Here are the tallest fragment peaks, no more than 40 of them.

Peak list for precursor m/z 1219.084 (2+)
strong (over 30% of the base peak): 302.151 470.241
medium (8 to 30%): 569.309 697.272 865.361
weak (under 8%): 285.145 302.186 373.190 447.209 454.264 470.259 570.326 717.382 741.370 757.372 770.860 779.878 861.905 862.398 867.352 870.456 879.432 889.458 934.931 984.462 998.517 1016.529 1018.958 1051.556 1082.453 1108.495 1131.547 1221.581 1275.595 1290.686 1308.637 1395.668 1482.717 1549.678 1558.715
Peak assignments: [(302.151, "y2"), (373.190, "y3"), (454.264, "b5-H2O"), (470.241, "y4"), (569.309, "y5"), (757.372, "b8-H2O"), (870.456, "b9-H2O"), (879.432, "y7"), (998.517, "b10-H2O"), (1016.529, "b10"), (1131.547, "b11"), (1395.668, "b13"), (1549.678, "y12"), (1558.715, "b14")]
Shortlist:
#1 IVTSASTDLQDYTYYFVPAPW - highly likely
Cleavages seen: 9 of 20 | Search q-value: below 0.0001 | Protein's organism: Homo sapiens | Specificity: one end was not made by the enzyme

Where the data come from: The sample was sourced from Homo sapiens. Experimental condition: material: cerebral cortex; clinical group: chronic traumatic encephalopathy; extract: sarkosyl-insoluble fraction. Proteins were subjected to digestion with trypsin. MS/MS acquired on timsTOF Pro.